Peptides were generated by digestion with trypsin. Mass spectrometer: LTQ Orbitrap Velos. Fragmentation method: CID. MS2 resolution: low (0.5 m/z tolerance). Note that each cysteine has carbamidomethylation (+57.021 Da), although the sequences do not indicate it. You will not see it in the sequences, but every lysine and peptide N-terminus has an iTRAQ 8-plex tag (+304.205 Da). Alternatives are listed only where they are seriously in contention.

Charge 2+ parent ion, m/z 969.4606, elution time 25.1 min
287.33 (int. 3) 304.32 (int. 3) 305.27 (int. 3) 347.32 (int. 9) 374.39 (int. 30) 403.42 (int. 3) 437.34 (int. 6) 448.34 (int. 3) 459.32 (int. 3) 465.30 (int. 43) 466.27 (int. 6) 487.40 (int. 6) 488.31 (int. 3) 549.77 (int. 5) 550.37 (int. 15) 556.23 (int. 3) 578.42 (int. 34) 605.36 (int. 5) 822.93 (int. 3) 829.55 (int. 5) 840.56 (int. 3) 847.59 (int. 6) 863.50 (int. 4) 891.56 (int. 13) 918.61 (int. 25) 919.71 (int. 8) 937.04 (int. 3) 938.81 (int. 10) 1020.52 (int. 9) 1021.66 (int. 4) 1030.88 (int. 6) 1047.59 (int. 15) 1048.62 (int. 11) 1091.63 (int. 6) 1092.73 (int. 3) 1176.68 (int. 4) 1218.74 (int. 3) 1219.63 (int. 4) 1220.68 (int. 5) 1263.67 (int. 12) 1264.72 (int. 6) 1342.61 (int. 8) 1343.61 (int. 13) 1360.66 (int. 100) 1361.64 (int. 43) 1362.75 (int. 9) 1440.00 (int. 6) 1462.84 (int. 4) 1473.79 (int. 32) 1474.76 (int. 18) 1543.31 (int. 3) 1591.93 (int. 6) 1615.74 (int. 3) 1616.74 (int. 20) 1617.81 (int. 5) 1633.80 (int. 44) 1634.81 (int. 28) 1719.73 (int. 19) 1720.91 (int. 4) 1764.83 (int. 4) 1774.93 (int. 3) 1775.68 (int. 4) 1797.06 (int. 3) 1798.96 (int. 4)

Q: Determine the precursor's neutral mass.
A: Take the m/z, subtract 1.00728, multiply what remains by 2, and you get 1936.907 Da.

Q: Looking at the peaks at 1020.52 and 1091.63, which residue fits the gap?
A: The spacing of 71.11 matches alanine (A), whose residue mass is 71.04.

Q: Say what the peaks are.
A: 347.32 = y3, 605.36 = y5, 847.59 = y7, 918.61 = y8, 1047.59 = y9, 1176.68 = y10, 1263.67 = y11, 1360.66 = y12, 1473.79 = y13, 465.30 = b1, 578.42 = b2, 891.56 = b5, 1020.52 = b6, 1091.63 = b7, 1219.63 = b8, 1462.84 = b10, 1591.93 = b11, 459.32 = y4-NH3, 829.55 = y7-H2O, 1342.61 = y12-H2O, 1343.61 = y12-NH3, 437.34 = a1, 550.37 = a2, 863.50 = a5, 466.27 = b1 isotope, 919.71 = y8 isotope, 1021.66 = b6 isotope, 1048.62 = y9 isotope, 1092.73 = b7 isotope, 1264.72 = y11 isotope, 1361.64 = y12 isotope, 1474.76 = y13 isotope

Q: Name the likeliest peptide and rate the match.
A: CLPSEEAQNEETAR (0.99)

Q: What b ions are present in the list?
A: b1, b2, b5, b6, b7, b8, b10 and b11.

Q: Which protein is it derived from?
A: WW domain-containing oxidoreductase (AABR07043897.1, A0ABK0LQK5, Rattus norvegicus), residues 382 to 395.

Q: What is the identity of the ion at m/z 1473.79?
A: That's y13 at m/z 1473.79, in other words the last 13 residues (LPSEEAQNEETAR), charge 1+.